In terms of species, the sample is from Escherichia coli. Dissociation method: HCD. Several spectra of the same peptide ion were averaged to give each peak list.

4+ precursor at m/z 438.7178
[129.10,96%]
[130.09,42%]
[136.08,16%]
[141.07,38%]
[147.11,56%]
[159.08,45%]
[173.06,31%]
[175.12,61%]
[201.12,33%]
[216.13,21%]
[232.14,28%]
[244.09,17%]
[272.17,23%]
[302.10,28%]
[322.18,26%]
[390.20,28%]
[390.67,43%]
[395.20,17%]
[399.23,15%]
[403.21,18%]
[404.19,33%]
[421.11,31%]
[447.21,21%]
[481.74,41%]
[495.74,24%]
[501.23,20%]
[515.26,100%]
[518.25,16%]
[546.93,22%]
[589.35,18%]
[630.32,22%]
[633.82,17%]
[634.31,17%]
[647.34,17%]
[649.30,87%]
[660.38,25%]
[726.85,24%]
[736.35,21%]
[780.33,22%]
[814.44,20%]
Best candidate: IGEDAHRNPLMQNEK, probability 0.99
Molecular formula: C72H118N24O25S | Calculated mass: 1750.8421 Da | Explained intensity: 38% | Bond coverage: 9 of 14 | Protein match: Phosphoethanolamine transferase EptA (eptA, P30845) | Organism: Escherichia coli
Peak assignments: {"y1-H2O": 129.10, "y5": 649.30, "y1": 147.11, "y1-NH3": 130.09, "y3": 390.20, "int(GED)": 302.10, "y12²⁺": 726.85, "b9²⁺": 495.74, "y14³⁺": 546.93, "b8²⁺": 447.21, "y4-NH3": 501.23, "y10²⁺": 633.82, "y4": 518.25}